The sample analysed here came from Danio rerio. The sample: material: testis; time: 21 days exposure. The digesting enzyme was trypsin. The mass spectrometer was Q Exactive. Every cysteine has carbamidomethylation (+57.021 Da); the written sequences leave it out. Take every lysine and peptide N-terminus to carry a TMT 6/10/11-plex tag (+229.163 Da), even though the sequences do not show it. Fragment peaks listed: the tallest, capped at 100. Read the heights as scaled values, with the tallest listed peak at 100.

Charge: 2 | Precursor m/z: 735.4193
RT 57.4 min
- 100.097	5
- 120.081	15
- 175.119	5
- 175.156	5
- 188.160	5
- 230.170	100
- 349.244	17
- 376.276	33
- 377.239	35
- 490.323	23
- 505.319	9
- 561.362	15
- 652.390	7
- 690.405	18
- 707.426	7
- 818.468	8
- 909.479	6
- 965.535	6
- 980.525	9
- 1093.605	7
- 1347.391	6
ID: FLAEQFEK [0.99]
Modified residues: only the fixed ones; Monoisotopic mass: 1468.8332 Da; Error: -6.2 ppm; Matched intensity: 90%; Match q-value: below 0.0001; Organism: Danio rerio; Order not shown by the fragments: none
Interpreted peaks:
* 376.28 = y1 +K
* 505.32 = y2 +E
* 652.39 = y3 +F
* 909.48 = y5 +EQ
* 980.53 = y6 +A
* 1093.61 = y7 +L
* 377.24 = b1 +F
* 490.32 = b2 +L
* 561.36 = b3 +A
* 690.41 = b4 +E
* 818.47 = b5 +Q
* 965.54 = b6 +F
* 349.24 = a1
* 120.08 = imm. F
* 230.17 = cleaved tag